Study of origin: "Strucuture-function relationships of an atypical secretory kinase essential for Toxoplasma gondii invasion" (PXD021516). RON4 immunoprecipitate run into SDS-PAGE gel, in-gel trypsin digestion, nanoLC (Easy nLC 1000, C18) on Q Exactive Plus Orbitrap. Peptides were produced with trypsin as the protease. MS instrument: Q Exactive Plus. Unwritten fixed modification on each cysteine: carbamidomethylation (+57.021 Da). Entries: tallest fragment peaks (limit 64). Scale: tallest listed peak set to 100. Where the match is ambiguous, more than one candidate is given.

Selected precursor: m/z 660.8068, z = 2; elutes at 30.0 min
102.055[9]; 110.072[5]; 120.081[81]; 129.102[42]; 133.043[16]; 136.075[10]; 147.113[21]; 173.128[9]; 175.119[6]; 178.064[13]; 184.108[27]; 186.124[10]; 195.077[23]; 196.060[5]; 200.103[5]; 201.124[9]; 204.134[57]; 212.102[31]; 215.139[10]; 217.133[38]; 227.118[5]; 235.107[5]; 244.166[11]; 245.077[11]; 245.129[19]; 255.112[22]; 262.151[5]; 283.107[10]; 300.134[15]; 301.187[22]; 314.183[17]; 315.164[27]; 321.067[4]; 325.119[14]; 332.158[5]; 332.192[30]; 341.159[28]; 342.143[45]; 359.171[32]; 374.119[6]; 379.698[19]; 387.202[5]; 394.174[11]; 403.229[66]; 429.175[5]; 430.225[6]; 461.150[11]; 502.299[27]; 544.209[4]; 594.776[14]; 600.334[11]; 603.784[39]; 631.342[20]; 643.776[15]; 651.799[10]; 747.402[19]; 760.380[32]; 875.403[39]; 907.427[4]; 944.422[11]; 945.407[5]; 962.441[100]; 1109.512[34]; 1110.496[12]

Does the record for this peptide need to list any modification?
Modifications to report: none.

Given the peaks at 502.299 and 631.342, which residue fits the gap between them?
They sit 129.043 apart, and that matches glutamate (E) (residue mass 129.043).

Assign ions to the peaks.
{"147.113": "y1", "204.134": "y2", "332.192": "y3", "403.229": "y4", "502.299": "y5", "631.342": "y6", "760.380": "y7", "875.403": "y8", "962.441": "y9", "1109.512": "y10", "603.784": "y11++", "212.102": "b2", "359.171": "b3", "129.102": "y1-H2O", "186.124": "y2-H2O", "314.183": "y3-H2O", "315.164": "y3-NH3", "944.422": "y9-H2O", "945.407": "y9-NH3", "594.776": "y11-H2O++", "195.077": "b2-NH3", "341.159": "b3-H2O", "342.143": "b3-NH3", "429.175": "b4-NH3", "184.108": "a2", "651.799": "precursor-H2O++", "200.103": "AQ internal", "217.133": "PF-CO internal", "235.107": "FS internal", "245.077": "DE internal", "245.129": "PF internal", "332.158": "PFS internal", "374.119": "DEE internal", "461.150": "SDEE internal", "102.055": "Imm-E", "120.081": "Imm-F"}

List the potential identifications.
NPFSDEEVAQGK
Match confidence: 99%

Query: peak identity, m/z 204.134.
m/z 204.134 = y2; the last 2 residues (GK), charge 1+.

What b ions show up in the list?
b2 and b3.

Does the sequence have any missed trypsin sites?
There are none.

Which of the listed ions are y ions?
y1, y2, y3, y4, y5, y6, y7, y8, y9, y10 and y11.